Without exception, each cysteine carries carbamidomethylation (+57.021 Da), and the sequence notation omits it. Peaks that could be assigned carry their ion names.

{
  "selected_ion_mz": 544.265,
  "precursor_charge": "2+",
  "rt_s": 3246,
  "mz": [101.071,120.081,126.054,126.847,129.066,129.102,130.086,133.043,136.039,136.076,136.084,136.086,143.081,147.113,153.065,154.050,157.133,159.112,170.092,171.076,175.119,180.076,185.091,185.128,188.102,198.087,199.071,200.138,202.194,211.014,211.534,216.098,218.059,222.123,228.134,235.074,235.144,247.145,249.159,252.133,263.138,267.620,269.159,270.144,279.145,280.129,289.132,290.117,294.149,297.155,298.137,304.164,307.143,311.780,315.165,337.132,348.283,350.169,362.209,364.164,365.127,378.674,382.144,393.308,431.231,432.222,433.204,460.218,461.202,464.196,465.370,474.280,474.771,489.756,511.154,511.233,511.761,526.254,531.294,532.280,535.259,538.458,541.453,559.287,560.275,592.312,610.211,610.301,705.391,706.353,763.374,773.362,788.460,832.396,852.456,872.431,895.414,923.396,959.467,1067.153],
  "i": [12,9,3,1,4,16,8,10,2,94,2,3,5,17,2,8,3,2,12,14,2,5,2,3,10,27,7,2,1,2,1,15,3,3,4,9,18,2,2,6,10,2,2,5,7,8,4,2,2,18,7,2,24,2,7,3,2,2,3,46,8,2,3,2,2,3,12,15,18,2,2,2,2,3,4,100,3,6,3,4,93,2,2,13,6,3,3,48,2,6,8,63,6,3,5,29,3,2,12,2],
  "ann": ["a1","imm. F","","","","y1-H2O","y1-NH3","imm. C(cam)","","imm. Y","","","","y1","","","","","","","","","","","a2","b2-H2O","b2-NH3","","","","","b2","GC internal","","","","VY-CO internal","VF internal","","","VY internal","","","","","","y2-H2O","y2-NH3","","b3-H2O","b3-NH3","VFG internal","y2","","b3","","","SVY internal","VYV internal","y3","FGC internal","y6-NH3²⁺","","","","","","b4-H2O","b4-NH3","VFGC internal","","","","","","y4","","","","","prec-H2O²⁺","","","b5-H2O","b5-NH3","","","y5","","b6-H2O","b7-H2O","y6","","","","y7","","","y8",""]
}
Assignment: QSVYVFGCK (99%)
Intensity explained: 79%; Observed mass: 1086.515 Da; Order not shown by the fragments: none

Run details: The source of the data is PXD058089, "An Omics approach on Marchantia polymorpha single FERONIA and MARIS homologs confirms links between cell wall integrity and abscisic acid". The sample was sourced from Marchantia polymorpha. Experimental condition: run type: fraction series; material: thallus with rhizoids; pooled conditions: Tak-1, Tak-2, Mpfer-1, Mpmri-1; extract: strong cation exchange fractionation; fraction: SCX fraction 7. Cleavage enzyme: trypsin. How were the spectra acquired? On Q Exactive Plus, using HCD.